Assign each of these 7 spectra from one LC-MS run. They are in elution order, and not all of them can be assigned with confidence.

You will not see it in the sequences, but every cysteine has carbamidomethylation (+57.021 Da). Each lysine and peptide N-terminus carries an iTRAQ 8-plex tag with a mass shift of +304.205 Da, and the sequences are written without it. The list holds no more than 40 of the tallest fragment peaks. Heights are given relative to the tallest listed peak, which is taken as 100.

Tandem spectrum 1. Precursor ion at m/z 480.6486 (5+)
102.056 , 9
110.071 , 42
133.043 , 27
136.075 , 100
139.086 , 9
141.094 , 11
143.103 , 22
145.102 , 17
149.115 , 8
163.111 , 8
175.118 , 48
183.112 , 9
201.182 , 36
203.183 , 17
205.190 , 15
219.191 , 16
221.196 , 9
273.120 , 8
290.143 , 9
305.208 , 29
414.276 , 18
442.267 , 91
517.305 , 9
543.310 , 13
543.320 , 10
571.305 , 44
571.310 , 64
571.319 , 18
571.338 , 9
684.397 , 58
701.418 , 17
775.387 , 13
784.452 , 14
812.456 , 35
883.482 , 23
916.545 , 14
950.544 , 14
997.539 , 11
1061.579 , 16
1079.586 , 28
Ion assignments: Imm-Y 136.075, b1 442.267, b2 571.310, b3 684.397, y1 175.118, Imm-H 110.071, b4 812.456, whole tag 305.208, y6 1079.586, Imm-C(cam) 133.043, b5 883.482, a1 414.276, y6-H2O 1061.579, y5 950.544, a4 784.452, b6 997.539, a2 543.320, y2 290.143, y2-NH3 273.120
Match: HELQANCYEEVKDR
Probability correct: 99%
Precursor error: -3.9 ppm

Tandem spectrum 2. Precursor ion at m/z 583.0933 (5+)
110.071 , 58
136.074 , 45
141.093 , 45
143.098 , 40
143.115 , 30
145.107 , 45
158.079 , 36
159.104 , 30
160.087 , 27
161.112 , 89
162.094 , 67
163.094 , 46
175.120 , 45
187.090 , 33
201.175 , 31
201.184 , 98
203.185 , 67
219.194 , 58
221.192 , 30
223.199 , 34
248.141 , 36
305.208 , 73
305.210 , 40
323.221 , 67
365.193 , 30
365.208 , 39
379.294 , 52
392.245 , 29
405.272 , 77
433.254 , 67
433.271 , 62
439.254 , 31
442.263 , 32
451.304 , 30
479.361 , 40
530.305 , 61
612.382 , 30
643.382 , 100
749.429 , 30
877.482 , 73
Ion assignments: y6 643.382, a1 405.272, b1 433.271, y5 530.305, Imm-H 110.071, y1 175.120, y8²⁺ 439.254
Match: QM(+15.99)EKDETVSDCSPHIANIGR
Probability correct: 90%
Precursor error: -4.3 ppm

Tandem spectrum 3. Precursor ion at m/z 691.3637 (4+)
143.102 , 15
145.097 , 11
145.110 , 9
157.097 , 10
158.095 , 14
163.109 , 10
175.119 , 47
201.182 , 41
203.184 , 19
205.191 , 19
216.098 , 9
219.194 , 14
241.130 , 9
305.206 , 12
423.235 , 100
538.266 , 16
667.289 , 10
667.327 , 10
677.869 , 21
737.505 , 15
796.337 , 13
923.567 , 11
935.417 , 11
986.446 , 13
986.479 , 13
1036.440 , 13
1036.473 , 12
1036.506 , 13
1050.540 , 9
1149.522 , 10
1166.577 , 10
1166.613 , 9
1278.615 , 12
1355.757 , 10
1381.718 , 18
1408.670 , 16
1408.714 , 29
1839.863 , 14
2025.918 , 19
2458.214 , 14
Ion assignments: y3 423.235, y1 175.119, y11 1408.714, b7²⁺ 677.869, y17 2025.918, precursor²⁺ 1381.718, y4 538.266, b1 737.505, y15 1839.863, y1-NH3 158.095, y6 796.337, y8-NH3 1036.473, y10-NH3 1278.615, b3 923.567, y7-NH3 935.417, y9 1166.577, y5 667.289, internal SQ 216.098
Match: KGESQTDIEITREEDFTR
Probability correct: 90%
Precursor error: -3.1 ppm

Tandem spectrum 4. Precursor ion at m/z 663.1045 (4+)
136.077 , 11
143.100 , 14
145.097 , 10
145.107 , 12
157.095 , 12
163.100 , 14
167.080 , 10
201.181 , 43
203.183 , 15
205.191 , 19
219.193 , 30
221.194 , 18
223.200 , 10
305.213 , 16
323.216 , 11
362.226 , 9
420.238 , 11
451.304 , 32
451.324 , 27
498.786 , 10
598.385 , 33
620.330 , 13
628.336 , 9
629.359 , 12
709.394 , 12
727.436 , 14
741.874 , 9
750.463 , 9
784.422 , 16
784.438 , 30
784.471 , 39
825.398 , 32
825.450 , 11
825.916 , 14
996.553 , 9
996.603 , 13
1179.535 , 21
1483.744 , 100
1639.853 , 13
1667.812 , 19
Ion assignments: b8 1483.744, y2 598.385, y4 784.438, y1 451.324, b10 1667.812, whole tag 305.213, y3 727.436, b10-NH3²⁺ 825.916, b4 996.603
Match: GKSDENEDPSVVGEFK
Probability correct: 90%
Precursor error: -6.5 ppm

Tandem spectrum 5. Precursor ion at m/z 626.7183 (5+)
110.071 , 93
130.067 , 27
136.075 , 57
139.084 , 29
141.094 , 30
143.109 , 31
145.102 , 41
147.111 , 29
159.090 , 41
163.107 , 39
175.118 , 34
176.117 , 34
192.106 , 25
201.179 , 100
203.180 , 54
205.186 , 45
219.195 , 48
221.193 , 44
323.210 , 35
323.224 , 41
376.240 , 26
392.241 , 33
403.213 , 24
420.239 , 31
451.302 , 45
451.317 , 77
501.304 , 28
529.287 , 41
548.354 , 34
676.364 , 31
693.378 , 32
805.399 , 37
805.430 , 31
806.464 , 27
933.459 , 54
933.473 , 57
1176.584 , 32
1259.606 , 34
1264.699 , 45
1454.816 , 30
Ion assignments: Imm-H 110.071, y1 451.317, b5 933.473, b13²⁺ 933.459, y8 1264.699, Imm-W 159.090, b8-H2O 1259.606, b1 392.241, b7 1176.584, b3 676.364, b4 805.430, a2 501.304, b4²⁺ 403.213
Match: SHFEQWGTLTDCVVMRDPNTK
Probability correct: 45%
Close rivals: SHFEQWGTITDCVVMRDPNTK (45%)
The sequence fits with Ile and with Leu.

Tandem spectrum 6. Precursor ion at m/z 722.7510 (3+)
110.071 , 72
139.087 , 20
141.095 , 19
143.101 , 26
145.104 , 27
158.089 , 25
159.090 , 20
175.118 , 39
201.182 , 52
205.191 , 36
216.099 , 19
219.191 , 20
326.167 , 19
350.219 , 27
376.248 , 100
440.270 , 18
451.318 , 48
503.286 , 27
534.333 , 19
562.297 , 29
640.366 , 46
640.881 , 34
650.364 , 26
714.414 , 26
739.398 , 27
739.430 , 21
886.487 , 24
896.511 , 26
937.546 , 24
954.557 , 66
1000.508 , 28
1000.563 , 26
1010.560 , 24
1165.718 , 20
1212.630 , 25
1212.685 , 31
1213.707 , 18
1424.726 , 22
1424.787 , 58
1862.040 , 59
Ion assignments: b1 376.248, Imm-H 110.071, b6 954.557, b14-NH3 1862.040, y12 1424.787, y1 175.118, b9²⁺ 640.881, y10 1212.685, y8 1000.508, y4 503.286, b10²⁺ 714.414, y1-NH3 158.089, y7 886.487, b6-NH3 937.546, y6 739.430, internal PDI 326.167, internal TN 216.099, b7²⁺ 534.333
Match: APIRPDIVNFVHTNLR
Probability correct: 99%
Precursor error: -3.0 ppm

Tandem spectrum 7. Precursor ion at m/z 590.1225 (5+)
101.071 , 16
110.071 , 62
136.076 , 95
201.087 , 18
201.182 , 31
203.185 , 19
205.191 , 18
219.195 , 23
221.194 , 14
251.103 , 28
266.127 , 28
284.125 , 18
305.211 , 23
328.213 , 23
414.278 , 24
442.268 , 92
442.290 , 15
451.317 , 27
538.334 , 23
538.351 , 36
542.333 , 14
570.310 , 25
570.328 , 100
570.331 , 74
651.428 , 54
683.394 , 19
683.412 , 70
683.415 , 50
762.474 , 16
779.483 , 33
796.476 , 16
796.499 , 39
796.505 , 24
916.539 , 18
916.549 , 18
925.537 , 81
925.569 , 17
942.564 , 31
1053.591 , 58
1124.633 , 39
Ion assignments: Imm-Y 136.076, b1 442.268, b5 925.537, b2 570.331, Imm-H 110.071, b6 1053.591, y3 651.428, b3 683.415, b4 796.499, b7 1124.633, y2 538.351, y4 779.483, y1 451.317, a1 414.278, whole tag 305.211, y5 916.549, internal AE 201.087, y4-NH3 762.474, Imm-Q 101.071, a2 542.333
Match: HQILEQAVEDYAETVHQLSK
Probability correct: 99%
Precursor error: +1.8 ppm

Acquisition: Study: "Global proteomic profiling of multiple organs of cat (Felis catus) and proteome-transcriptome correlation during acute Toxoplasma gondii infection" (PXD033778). The sample analysed here came from Felis catus. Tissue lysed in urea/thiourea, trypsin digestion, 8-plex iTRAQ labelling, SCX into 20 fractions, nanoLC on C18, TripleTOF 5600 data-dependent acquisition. Experimental condition: time: 7 days post-infection. The proteins were cleaved with trypsin. Note that the instrument was TripleTOF 5600.